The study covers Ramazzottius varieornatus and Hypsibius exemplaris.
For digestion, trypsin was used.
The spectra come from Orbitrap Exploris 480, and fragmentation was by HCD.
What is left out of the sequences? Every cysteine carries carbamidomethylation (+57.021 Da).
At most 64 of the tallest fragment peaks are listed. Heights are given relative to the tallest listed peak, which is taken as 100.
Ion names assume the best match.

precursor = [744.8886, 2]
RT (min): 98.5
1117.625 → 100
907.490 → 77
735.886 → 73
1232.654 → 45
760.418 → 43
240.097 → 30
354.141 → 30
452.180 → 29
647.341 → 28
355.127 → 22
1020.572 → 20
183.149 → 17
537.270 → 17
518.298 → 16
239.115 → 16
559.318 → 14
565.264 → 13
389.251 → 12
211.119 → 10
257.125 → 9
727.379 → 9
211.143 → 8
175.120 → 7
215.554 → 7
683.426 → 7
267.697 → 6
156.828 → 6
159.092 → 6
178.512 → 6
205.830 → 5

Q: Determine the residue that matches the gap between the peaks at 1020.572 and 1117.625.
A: Between the peaks lies a gap of 97.053, matching proline (P), for which the residue mass is 97.053.

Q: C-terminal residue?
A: That is arginine (R).

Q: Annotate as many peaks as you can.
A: {"175.120": "y1", "183.149": "int. PL-28", "211.143": "int. PL", "239.115": "b2-18", "240.097": "b2-17", "257.125": "b2", "354.141": "b3-18", "355.127": "b3-17", "389.251": "y3", "452.180": "b4-17", "518.298": "y4", "559.318": "y9^2", "565.264": "b5-17", "647.341": "y5", "735.886": "p-18^2", "760.418": "y6", "907.490": "y7", "1020.572": "y8", "1117.625": "y9", "1232.654": "y10"}

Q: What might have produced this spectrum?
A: QQDPLFLEEITR
Est. probability: 0.99